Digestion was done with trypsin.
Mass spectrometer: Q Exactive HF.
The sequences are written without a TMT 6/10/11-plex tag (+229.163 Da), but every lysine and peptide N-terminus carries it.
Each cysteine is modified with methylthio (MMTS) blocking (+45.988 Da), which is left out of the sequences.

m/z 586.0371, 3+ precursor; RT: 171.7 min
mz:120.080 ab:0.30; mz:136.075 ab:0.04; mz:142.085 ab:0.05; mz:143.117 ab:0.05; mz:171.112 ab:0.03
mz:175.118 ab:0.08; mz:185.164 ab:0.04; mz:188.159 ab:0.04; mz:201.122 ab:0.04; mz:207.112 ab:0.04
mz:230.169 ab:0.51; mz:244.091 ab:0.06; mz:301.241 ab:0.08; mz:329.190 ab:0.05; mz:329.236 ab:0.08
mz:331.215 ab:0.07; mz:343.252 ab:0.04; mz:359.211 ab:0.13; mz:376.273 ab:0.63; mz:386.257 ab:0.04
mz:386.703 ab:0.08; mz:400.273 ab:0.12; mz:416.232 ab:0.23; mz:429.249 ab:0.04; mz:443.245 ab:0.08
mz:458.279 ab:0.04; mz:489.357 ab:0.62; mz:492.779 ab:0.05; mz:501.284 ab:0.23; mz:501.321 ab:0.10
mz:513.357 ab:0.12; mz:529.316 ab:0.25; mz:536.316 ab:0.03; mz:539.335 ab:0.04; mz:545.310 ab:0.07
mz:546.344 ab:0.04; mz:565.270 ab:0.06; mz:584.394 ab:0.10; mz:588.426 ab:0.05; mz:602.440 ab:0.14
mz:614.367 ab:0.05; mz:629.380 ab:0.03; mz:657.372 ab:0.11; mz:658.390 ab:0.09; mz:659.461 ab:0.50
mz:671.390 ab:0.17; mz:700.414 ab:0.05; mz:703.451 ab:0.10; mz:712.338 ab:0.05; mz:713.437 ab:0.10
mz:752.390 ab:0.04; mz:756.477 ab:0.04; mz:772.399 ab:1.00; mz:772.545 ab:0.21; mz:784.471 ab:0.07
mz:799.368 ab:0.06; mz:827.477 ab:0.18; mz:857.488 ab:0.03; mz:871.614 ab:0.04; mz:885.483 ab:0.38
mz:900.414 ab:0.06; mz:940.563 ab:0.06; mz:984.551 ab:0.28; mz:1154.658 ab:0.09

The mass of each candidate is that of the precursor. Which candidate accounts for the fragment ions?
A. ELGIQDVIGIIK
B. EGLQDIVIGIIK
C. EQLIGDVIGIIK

B, sequence EGLQDIVIGIIK.

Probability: 0.99
What each peak is:
int. GL-CO: 143.117
int. GL: 171.112
cleaved tag: 230.169
int. QD: 244.091
a1: 331.215
b1: 359.211
y1: 376.273
b2: 416.232
y2: 489.357
a3: 501.321
b3: 529.316
y3: 602.440
a4: 629.380
b4: 657.372
y4: 659.461
b5: 772.399
y5: 772.545
a6: 857.488
y6: 871.614
b6: 885.483
b7: 984.551
b9: 1154.658
Apparently also in the isolation window: EVSIFGAASELFTR, 3+, precursor 585.99. Ions: y1 175.118, b2 458.279, y4 536.316, b3 545.310, b4 658.390, y6 752.390